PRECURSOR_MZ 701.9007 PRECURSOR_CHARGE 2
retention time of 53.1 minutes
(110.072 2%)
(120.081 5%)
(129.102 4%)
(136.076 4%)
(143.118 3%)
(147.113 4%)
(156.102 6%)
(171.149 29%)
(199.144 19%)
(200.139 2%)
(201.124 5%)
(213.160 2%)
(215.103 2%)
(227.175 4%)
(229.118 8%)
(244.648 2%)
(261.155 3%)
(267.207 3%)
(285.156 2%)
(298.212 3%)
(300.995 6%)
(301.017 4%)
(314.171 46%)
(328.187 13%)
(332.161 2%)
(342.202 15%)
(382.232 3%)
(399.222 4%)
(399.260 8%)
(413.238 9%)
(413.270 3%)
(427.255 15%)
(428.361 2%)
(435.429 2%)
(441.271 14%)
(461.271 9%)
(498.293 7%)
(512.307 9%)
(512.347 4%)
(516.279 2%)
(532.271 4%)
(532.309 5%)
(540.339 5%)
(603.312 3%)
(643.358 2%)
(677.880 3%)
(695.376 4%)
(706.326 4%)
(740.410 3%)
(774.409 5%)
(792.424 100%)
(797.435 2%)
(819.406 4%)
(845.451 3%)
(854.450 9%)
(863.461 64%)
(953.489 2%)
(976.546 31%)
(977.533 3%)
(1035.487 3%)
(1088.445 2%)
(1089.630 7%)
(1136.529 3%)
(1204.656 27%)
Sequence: VVDLLAPYAK(+72.02)GGK
Reliability: 90%
Formula: C65H107N15O19 | Monoisotopic mass: 1401.7868 Da | Error: +0.1 ppm | Cleavages seen: 10 of 12 | Precursor neutral mass: 1401.787 Da | Order not fixed by the main ion series: none
Labelled peaks: 147.113 -> y1, 261.155 -> y3, 461.271 -> y4, 532.309 -> y5, 695.376 -> y6, 792.424 -> y7, 863.461 -> y8, 976.546 -> y9, 1089.630 -> y10, 1204.656 -> y11, 199.144 -> b2, 314.171 -> b3, 427.255 -> b4, 540.339 -> b5, 129.102 -> y1-H2O, 643.358 -> y12-H2O++, 171.149 -> a2, 399.260 -> a4, 512.347 -> a5, 201.124 -> internal DL-CO, 215.103 -> internal VD, 227.175 -> internal LL, 229.118 -> internal DL, 298.212 -> internal LLA, 328.187 -> internal VDL, 332.161 -> internal APY, 342.202 -> internal DLL, 413.238 -> internal DLLA, 441.271 -> internal VDLL, 136.076 -> imm(Y)

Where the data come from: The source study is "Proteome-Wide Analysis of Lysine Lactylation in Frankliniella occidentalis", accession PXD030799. The biological material was derived from Frankliniella sp. BIOUG14947-G11. Survey of lysine lactylation across the proteome of the western flower thrips, a vector of plant viruses. Whole thrips proteins were digested and lactylated peptides were enriched with an anti-lactyllysine antibody; there are no experimental groups. The protease here was trypsin. Spectra were acquired by HCD fragmentation; the instrument was Q Exactive HF.